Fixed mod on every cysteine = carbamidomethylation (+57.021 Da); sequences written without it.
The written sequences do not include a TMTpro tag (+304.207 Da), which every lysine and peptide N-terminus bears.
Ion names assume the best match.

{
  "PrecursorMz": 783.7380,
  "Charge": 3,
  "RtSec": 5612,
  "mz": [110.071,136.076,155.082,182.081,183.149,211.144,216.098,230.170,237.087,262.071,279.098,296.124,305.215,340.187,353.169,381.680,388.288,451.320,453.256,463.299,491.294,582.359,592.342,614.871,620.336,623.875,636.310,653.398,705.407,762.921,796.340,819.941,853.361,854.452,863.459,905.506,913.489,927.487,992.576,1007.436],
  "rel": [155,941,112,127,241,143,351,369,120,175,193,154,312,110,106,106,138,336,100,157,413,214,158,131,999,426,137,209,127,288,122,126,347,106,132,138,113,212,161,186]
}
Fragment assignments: b2 620.336, immonium Y 136.076, b5 2+ 623.875, b1 491.294, internal-SQ 216.098, whole tag 305.215, b7 2+ 762.921, b11 2+ 927.487, y2-NH3 279.098, a2 592.342, a1 463.299, y2 296.124, internal-PPKYD 905.506, b10 2+ 863.459, b5-H2O 2+ 614.871, y1 182.081, b6 2+ 705.407, b9 2+ 819.941, b10-H2O 2+ 854.452
Putative peptide: WEPPKYDGGSQVTNY
ID confidence: confident
Could also be: -
Elemental formula: C95[13C]14H159N21[15N]4O32; Calculated monoisotopic mass: 2348.1934 Da; Precursor mass error: -0.5 ppm; Explained intensity: 60%; Cleavages seen: 10 of 14; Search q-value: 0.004; Precursor neutral mass: 2348.192 Da; Order taken from the database: P3-K5, V12-T13

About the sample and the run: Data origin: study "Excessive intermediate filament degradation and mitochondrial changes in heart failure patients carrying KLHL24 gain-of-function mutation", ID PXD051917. In terms of species, the sample is from Homo sapiens. The peptides result from digestion with trypsin. Instrument: Orbitrap Exploris 480; fragmentation: HCD.